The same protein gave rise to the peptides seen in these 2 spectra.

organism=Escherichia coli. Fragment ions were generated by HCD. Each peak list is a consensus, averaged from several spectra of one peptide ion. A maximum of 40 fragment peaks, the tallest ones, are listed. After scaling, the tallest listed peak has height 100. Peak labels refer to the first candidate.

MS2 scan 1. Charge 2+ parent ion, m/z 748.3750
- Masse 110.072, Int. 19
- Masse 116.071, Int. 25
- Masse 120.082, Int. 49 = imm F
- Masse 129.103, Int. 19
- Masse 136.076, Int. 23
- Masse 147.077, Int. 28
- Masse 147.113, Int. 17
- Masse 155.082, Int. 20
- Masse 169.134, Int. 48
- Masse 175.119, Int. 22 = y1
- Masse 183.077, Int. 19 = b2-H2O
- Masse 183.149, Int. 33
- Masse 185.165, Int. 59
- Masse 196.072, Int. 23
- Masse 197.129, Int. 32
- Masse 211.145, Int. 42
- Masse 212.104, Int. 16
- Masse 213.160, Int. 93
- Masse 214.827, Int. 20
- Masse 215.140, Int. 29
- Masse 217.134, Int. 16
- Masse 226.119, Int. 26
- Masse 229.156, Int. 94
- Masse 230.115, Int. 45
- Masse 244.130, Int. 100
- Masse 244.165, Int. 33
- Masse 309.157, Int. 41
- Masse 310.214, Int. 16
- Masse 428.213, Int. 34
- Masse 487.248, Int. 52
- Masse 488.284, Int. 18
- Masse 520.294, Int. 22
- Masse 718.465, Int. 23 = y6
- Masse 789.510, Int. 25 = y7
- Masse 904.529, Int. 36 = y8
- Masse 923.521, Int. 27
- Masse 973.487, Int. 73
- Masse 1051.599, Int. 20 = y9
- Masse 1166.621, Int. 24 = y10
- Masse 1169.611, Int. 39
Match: EAEDFDAAIIFVR (99%)

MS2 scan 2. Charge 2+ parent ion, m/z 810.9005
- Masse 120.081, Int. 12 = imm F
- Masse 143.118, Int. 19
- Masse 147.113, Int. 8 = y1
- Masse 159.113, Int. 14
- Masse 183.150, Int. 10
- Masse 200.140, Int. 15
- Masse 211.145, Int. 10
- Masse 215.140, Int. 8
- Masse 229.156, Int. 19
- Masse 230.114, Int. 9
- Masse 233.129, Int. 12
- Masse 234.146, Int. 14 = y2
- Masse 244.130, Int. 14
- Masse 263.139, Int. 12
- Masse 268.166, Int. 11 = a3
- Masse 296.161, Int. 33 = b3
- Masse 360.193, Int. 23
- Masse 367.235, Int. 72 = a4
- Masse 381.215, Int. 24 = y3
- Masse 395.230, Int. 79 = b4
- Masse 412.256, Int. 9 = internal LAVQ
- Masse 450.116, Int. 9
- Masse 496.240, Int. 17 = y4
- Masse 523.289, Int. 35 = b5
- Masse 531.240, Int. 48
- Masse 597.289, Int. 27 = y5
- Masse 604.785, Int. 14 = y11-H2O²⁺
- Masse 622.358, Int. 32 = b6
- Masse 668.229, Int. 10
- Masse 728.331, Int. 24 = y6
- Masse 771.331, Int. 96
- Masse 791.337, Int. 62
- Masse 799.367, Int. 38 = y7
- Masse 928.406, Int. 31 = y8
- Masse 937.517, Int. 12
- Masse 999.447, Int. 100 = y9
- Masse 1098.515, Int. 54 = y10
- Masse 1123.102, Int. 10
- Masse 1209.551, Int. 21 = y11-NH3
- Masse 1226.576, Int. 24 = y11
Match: E[Glu->pyro-Glu]LAVQVAEAMTDFSK (99%)

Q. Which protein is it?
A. ATP-dependent RNA helicase DeaD (deaD, P0A9P6).

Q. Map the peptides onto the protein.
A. ELAVQVAEAMTDFSK (85-99), EAEDFDAAIIFVR (241-253).

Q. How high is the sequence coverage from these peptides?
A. Of 629 residues, they cover 28 (4%).